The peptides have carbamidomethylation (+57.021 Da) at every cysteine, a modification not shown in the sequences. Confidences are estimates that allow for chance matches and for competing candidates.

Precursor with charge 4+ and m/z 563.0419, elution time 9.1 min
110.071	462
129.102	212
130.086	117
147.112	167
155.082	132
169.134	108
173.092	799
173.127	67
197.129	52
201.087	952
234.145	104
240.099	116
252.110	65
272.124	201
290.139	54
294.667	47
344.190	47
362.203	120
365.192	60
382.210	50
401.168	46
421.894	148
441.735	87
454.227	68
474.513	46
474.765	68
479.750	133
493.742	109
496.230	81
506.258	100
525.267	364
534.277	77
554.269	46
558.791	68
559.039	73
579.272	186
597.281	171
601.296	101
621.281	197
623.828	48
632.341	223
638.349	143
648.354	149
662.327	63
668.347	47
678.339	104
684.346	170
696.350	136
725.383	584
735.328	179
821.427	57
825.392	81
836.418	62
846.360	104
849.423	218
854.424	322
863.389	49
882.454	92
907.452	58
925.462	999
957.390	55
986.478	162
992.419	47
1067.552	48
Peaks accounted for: y1 147.112; y6 648.354; y8 882.454; y8^2+ 441.735; y10 1067.552; y10^2+ 534.277; y12^2+ 632.341; y12^3+ 421.894; y17^4+ 474.513; b7 849.423; b8 986.478; b8^2+ 493.742; b12^2+ 684.346; b16^3+ 601.296; y1-H2O 129.102; y1-NH3 130.086; y10-H2O^2+ 525.267; y12-NH3^2+ 623.828; b2-H2O 240.099; b5-H2O 621.281; a7 821.427; p-NH3^4+ 558.791; int. PVAN 382.210; immonium H 110.071; y17^4+ M+1 474.765; p-NH3^4+ M+1 559.039
Top hit: EQD[-18.0106]QRPLHPVANPHAEISTK (outside chance, 25%) or E[-18.0106]QDQRPLHPVANPHAEISTK (outside chance, 15%) or something else (uncertain, 60%)
The doubt is over which residue is modified.

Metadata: In terms of species, the sample is from Homo sapiens. Conditions of this sample: material: cell lysate affinity pull-down. Proteins were proteolysed with trypsin. Mass spectrometer Q Exactive Plus, fragmentation HCD.